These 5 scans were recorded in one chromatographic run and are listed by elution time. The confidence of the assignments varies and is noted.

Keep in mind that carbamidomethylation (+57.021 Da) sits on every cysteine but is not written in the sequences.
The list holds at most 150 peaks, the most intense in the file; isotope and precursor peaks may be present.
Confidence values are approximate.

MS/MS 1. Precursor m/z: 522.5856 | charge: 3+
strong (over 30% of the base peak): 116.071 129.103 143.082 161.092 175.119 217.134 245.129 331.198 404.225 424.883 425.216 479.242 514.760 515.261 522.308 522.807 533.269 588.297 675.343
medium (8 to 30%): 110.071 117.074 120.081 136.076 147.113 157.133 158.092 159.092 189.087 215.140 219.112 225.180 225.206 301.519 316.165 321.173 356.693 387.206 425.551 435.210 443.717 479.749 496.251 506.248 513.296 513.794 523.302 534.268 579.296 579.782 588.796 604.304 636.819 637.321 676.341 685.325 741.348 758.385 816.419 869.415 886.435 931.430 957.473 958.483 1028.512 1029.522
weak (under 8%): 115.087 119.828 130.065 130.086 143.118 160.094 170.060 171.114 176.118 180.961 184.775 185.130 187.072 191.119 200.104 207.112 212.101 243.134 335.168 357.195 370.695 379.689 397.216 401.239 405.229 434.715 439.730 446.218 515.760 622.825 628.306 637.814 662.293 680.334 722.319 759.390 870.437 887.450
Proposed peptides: unidentified

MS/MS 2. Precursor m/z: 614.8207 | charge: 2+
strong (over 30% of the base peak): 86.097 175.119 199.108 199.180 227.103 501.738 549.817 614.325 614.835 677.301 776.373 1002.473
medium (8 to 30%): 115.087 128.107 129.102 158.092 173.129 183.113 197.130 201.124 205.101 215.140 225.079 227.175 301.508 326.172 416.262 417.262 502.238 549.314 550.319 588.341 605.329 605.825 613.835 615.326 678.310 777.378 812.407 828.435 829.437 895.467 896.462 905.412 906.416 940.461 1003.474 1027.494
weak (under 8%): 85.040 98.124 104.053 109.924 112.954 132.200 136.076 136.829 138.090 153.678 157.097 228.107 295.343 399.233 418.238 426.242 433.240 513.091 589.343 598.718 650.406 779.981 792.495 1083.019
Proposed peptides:
1. ILPEVGEQMGR, 75%
Interpreted peaks:
86.10 → imm(L/I)
104.05 → imm(M)
129.10 → VG-28 internal
157.10 → VG internal
158.09 → y1-17
175.12 → y1
199.11 → PE-28 internal
199.18 → a2
227.10 → PE internal
227.18 → b2
228.11 → PE internal M+1
326.17 → PEV internal
501.74 → y9^2+
502.24 → y9^2+ M+1
677.30 → y6
678.31 → y6 M+1
776.37 → y7
777.38 → y7 M+1
905.41 → y8
906.42 → y8 M+1
1002.47 → y9
1003.47 → y9 M+1

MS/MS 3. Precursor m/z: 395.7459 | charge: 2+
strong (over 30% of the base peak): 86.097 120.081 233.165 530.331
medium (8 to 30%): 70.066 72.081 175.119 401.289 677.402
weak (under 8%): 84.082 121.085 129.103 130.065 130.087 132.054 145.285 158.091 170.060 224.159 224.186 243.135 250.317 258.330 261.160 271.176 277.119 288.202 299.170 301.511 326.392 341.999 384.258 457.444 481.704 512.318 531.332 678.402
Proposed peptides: unknown

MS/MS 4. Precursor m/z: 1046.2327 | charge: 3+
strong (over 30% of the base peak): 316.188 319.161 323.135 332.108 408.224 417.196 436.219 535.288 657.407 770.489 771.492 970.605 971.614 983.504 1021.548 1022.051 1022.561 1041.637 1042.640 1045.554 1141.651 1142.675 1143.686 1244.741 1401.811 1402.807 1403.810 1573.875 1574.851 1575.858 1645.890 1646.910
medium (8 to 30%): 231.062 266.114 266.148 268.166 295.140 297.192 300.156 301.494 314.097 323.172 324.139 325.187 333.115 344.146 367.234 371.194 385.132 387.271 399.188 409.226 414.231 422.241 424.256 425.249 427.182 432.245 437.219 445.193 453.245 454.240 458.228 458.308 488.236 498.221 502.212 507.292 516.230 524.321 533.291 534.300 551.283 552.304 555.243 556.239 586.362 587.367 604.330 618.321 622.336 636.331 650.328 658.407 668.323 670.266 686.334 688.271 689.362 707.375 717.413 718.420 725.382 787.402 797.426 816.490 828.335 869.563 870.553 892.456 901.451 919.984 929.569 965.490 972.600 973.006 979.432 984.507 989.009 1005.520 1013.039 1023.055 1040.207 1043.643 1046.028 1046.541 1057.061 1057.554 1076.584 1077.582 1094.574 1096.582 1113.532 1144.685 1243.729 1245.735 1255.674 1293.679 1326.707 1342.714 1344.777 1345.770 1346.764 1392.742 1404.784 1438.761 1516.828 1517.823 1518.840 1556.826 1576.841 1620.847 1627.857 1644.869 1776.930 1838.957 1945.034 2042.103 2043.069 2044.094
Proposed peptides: none found

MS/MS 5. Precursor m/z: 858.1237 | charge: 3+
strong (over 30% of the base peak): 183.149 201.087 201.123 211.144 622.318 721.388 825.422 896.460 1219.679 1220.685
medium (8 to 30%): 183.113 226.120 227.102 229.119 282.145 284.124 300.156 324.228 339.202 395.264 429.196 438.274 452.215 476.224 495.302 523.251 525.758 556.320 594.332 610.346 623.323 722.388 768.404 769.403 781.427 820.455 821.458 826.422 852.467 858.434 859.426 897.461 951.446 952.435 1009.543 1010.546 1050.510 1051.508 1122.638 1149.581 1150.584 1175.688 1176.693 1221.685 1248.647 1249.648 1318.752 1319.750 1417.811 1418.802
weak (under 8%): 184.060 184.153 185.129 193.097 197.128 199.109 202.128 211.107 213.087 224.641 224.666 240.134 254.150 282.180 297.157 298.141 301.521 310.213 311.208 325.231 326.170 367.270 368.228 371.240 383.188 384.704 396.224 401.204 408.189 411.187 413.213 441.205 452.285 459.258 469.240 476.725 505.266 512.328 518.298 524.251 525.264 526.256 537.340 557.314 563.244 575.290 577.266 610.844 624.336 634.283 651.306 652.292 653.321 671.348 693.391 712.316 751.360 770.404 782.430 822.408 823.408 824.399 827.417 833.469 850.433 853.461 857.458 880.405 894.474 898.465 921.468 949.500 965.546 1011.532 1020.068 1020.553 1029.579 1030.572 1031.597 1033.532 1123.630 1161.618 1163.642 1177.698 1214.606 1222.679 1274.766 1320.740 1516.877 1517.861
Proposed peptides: no peptide assigned

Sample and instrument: Sample origin: Streptomyces peucetius subsp. caesius. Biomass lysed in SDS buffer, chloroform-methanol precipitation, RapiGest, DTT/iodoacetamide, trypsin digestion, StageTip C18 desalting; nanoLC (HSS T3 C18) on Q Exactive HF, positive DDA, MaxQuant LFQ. Proteolysis was carried out with trypsin. These are HCD spectra acquired on Q Exactive HF.